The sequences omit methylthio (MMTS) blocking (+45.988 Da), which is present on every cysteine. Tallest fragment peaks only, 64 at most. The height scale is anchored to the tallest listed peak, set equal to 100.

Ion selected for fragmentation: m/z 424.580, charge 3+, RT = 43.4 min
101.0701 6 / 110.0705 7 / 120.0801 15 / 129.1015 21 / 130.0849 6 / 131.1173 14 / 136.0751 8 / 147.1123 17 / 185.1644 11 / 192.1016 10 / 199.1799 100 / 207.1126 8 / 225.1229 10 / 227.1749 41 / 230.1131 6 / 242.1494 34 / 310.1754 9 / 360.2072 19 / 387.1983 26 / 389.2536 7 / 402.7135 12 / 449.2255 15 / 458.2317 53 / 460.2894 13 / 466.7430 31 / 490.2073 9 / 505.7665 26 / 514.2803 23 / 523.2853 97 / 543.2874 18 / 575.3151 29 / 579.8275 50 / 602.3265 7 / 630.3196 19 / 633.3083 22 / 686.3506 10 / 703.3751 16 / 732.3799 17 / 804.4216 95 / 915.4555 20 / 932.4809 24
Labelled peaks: 147.1123 y1, 389.2536 y3, 460.2894 y4, 575.3151 y5, 703.3751 y6, 804.4216 y7, 402.7135 y7 2+, 932.4809 y8, 466.7430 y8 2+, 523.2853 y9 2+, 579.8275 y10 2+, 227.1749 b2, 129.1015 y1-H2O, 130.0849 y1-NH3, 686.3506 y6-NH3, 915.4555 y8-NH3, 458.2317 y8-NH3 2+, 514.2803 y9-H2O 2+, 199.1799 a2, 230.1131 int(QT), 242.1494 int(LQ), 101.0701 immonium Q
Rank 1: LLLQTQDANKK
P(correct): 99%
Calculated mass: 1270.7245 Da
Share of listed intensity explained: 73%
Precursor neutral mass: 1270.718 Da

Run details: Enzyme: trypsin. Recorded on LTQ Orbitrap Elite.